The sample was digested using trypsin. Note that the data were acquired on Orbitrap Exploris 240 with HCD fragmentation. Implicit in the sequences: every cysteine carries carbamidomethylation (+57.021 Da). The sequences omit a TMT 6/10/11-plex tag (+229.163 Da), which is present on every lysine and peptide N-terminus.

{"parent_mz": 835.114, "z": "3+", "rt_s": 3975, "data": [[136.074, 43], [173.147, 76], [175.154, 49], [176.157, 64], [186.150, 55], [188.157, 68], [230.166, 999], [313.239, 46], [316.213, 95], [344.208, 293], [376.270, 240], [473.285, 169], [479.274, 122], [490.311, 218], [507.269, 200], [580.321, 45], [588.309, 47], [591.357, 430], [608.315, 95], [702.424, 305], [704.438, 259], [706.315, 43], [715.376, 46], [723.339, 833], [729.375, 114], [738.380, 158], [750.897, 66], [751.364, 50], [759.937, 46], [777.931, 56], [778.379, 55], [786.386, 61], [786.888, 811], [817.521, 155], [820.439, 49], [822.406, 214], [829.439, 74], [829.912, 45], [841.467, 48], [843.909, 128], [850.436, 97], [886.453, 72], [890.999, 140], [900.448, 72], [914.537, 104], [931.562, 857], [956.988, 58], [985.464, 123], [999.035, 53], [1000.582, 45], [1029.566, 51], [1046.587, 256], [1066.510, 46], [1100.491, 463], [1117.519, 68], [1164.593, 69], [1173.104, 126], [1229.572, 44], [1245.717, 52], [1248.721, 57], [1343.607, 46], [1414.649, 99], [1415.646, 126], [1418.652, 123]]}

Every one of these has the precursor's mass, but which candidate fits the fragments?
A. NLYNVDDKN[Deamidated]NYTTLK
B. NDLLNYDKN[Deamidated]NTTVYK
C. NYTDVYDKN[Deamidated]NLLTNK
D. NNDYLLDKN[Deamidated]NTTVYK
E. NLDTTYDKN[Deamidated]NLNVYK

C

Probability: 98%
Identified fragments:
  136.07 Y immonium
  230.17 tag ion
  316.21 a1+
  344.21 b1+
  376.27 y1+
  473.29 y2-NH3+
  479.27 a2+
  490.31 y2+
  507.27 b2+
  580.32 a3+
  588.31 int DKN[Deamidated]
  591.36 y3+
  608.32 b3+
  702.42 y8++
  704.44 y4+
  706.32 b4-NH3+
  723.34 b4+
  729.38 b8++
  759.94 y9++
  778.38 b9-NH3++
  786.89 b9++
  817.52 y5+
  822.41 b5+
  829.44 prec-NH3+++
  841.47 y10++
  843.91 b10++
  891.00 y11++
  900.45 b11++
  914.54 y6-NH3+
  931.56 y6+
  956.99 b12++
  985.46 b6+
  999.04 y13++
  1029.57 y7-NH3+
  1046.59 y7+
  1100.49 b7+